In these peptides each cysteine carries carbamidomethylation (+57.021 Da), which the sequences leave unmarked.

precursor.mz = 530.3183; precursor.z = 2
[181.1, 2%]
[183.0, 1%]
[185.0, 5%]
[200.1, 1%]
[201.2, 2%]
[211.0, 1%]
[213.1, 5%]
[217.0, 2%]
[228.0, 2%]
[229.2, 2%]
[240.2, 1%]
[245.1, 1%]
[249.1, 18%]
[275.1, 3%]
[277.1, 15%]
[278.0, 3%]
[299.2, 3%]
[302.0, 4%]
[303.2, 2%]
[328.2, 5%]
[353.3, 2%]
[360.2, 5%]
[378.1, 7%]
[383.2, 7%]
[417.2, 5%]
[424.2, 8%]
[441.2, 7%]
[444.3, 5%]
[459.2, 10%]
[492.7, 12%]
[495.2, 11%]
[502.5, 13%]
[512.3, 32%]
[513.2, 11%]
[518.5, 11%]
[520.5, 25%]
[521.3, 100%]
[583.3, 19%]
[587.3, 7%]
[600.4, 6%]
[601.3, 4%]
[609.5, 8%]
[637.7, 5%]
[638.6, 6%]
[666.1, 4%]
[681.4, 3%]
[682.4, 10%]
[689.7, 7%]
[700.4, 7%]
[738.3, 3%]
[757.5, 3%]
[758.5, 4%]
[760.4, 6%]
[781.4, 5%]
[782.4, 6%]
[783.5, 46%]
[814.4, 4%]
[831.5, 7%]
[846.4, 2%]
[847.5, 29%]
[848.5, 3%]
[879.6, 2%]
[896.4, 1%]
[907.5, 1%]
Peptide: YLTVAAIFR[Label:13C(6)]
How sure: firm, 99%
Alternative assignments: none
Theoretical neutral mass: 1058.6220 Da | Mass error: +0.0 ppm | Cleavages seen: 7 of 8 | Residues the ladder does not order: Y1-L2
Marked peaks: 181.1 y1; 249.1 a2; 277.1 b2; 328.2 y2; 360.2 b3-H2O; 378.1 b3; 424.2 y3-NH3; 441.2 y3; 459.2 b4-H2O; 495.2 y4-NH3; 512.3 y4; 513.2 y4 isotope; 521.3 prec-H2O++; 583.3 y5; 682.4 y6; 783.5 y7

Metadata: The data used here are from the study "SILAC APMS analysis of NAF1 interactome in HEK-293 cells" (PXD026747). Source organism: Homo sapiens. Experimental condition: strain: Flp-In T-REx 293; material: cells; time: 3 h induction. The proteins were cleaved with trypsin. MS instrument: LTQ Orbitrap Elite. MS2 resolution: low (0.5 m/z tolerance).